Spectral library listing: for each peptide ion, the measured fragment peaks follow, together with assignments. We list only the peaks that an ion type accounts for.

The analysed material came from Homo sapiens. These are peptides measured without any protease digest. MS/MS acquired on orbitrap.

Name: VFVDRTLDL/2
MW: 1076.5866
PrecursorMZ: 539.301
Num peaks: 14
86.097 25 immonium L/I
120.081 57 immonium F
132.102 7 y1
219.149 63 a2
229.118 5 y2-H2O
247.147 18 b2
617.359 10 y5
690.395 1 a6
718.378 13 b6
732.390 26 y6
813.442 3 y7-H2O
831.457 100 b7
946.500 9 b8
978.523 29 y8
Confidence in the match: 99%

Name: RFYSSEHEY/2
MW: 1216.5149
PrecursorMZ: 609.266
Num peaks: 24
84.044 2 immonium E-H2O
102.055 5 immonium E
110.071 68 immonium H
120.081 1 immonium F
136.076 5 immonium Y
182.081 5 y1
249.098 3 int. EH-H2O
267.108 7 int. EH
293.113 15 y2-H2O
448.183 6 y3
554.271 3 b4
613.307 1 a5
623.291 3 b5-H2O
641.302 7 b5
742.350 19 a6
752.328 1 b6-H2O
753.325 6 b6-NH3
770.346 100 b6
879.415 16 a7
889.390 6 b7-H2O
907.401 75 b7
1008.453 7 a8
1018.432 2 b8-H2O
1036.448 37 b8
Confidence in the match: 99%

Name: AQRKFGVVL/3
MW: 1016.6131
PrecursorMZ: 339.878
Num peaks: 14
86.097 92 immonium L/I
120.081 8 immonium F
132.102 51 y1
183.076 3 b2-NH3
200.103 4 b2
344.702 4 b6++
356.204 3 b3
484.298 3 b4
613.360 6 b5-H2O
631.367 4 b5
688.388 7 b6
759.462 100 a7
769.454 4 b7-H2O
787.459 38 b7
Confidence in the match: 99%